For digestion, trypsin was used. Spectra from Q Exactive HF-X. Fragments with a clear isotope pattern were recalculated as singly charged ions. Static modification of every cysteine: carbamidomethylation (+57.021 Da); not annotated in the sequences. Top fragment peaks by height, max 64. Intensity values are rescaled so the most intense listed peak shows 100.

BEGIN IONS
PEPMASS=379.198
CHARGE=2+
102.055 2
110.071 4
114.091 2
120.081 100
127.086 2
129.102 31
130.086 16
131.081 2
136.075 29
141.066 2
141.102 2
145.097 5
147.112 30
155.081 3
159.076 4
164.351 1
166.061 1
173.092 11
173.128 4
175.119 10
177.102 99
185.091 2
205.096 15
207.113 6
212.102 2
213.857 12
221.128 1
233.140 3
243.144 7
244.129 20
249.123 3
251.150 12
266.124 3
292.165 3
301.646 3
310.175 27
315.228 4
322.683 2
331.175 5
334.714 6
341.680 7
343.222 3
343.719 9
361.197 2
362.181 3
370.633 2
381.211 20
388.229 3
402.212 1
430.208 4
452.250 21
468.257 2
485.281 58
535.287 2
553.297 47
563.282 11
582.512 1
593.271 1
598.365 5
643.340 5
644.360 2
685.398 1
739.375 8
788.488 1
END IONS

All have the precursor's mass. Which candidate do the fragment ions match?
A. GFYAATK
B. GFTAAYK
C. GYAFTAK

Option B.

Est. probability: 99%
Labelled peaks: Imm-F 120.081, y1-H2O+ 129.102, y1-NH3+ 130.086, Imm-Y 136.075, int(TA-CO) 145.097, y1+ 147.112, int(TA-H2O) 155.081, int(TA) 173.092, a2+ 177.102, b2+ 205.096, int(FT-CO) 221.128, int(TAA) 244.129, int(FT) 249.123, y2-H2O+ 292.165, y2+ 310.175, y6-H2O++ 341.680, y3+ 381.211, b5-H2O+ 430.208, y4+ 452.250, y5-H2O+ 535.287, y5+ 553.297, b6-H2O+ 593.271